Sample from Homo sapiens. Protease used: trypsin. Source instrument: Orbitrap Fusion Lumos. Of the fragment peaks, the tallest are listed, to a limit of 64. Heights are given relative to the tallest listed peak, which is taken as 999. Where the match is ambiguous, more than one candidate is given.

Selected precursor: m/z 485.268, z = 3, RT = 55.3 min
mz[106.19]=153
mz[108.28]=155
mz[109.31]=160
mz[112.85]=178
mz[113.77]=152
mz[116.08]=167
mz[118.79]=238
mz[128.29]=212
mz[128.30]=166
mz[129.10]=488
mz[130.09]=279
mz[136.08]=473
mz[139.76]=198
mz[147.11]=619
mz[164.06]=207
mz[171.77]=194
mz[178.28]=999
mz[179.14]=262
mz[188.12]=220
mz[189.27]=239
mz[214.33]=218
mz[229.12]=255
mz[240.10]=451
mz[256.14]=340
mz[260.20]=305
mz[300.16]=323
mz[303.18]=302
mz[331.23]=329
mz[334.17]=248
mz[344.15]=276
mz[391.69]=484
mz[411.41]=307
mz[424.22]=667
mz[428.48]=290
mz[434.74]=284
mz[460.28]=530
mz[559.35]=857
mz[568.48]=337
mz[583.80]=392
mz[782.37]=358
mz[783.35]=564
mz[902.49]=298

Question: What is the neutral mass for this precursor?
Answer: 1452.782 Da. Working: subtract the proton mass 1.00728 from the m/z, then multiply by 3.

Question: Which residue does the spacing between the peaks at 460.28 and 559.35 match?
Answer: They sit 99.07 apart, and that matches valine (V) (residue mass 99.07).

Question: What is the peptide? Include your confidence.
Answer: (pyro)-QEALKNDLVEALK 99%

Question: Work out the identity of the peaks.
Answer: 129.10 [y1-H2O]; 130.09 [y1-NH3]; 147.11 [y1]; 260.20 [y2]; 300.16 [internal-VEA]; 331.23 [y3]; 334.17 [b6++]; 391.69 [b7++]; 460.28 [y4]; 559.35 [y5]; 782.37 [b7]

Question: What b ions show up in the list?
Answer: b6 and b7.

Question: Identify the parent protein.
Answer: F-actin-capping protein subunit beta (CAPZB, P47756), residues 255 to 267.

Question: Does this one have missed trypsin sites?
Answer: 1 left uncut: after K5.